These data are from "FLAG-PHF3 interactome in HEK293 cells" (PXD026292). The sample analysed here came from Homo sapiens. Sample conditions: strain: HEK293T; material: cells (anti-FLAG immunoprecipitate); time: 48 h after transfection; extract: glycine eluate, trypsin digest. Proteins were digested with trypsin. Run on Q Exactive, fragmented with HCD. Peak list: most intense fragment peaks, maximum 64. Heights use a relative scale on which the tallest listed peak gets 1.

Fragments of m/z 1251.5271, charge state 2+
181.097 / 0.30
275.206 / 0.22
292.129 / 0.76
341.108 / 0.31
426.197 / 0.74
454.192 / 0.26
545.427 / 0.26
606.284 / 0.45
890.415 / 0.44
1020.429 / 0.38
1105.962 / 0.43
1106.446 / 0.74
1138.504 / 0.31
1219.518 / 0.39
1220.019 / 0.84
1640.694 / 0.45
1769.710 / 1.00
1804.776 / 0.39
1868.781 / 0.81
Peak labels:
275.206: y(2)
890.415: y(7)
1138.504: y(9)
1769.710: y(14)
1868.781: y(15)
1105.962: y(19) 2+
292.129: b(2)
1106.446: b(10)
1020.429: y(8)-NH3
1804.776: y(15)-CH4SO
1219.518: p-CH4SO 2+
1220.019: p-CH4SO 2+ isotope
Top hit: YQGDGIVEDEEETM(ox)ENNEEKK
How sure: high, 90%
Modifications: oxidation on M14
Elemental formula: C101H156N26O46S
Calculated mass: 2501.0388 Da
Precursor mass error: +0.3 ppm
Intensity explained: 71%
Bonds covered: 7 of 20
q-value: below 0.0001
Source protein: Bcl-2-associated transcription factor 1 (BCLAF1, Q9NYF8)
Observed mass: 2501.040 Da
Order not fixed by the main ion series: Y1-Q2, G3-I6, E8-E10, T13-M14, E15-E19